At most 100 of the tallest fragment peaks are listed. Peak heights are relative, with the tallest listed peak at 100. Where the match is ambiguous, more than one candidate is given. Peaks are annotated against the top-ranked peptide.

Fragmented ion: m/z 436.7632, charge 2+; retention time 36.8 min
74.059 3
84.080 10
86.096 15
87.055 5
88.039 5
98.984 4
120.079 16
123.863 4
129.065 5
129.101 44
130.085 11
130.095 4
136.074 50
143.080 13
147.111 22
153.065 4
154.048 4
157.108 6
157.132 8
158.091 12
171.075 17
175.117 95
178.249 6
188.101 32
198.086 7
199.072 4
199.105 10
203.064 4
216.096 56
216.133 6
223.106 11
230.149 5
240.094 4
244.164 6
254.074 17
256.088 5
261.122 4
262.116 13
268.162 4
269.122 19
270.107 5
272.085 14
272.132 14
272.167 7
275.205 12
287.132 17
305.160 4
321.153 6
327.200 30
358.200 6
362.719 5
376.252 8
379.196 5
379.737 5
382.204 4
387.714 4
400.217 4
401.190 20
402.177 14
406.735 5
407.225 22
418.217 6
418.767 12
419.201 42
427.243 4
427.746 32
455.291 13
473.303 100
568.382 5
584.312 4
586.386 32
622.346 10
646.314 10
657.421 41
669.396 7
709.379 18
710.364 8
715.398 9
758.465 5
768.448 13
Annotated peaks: 74.059 (immonium T), 84.080 (immonium K-17), 86.096 (immonium L/I), 87.055 (a1), 129.101 (y1-18), 130.085 (y1-17), 147.111 (y1), 188.101 (a2), 198.086 (b2-18), 199.072 (b2-17), 216.096 (b2), 269.122 (b3-18), 270.107 (b3-17), 275.205 (y2), 287.132 (b3), 327.200 (int. PTK), 376.252 (y3), 379.737 (y7^2+), 382.204 (b4-18), 400.217 (b4), 455.291 (y4-18), 473.303 (y4), 586.386 (y5), 657.421 (y6), 709.379 (b7-17), 758.465 (y7)
Proposed sequence: NTAIPTKK (prob. 99%)
Molecular formula: C38H69N11O12; Monoisotopic mass: 871.5127 Da; Precursor mass error: -1.0 ppm; Matched intensity: 45%; Bonds covered: 7 of 7; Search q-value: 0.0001; Precursor neutral mass: 871.512 Da; Order taken from the database: none

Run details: Recorded for this sample: organism: Saccharomyces cerevisiae. The sample was digested using trypsin. Fragmentation by HCD.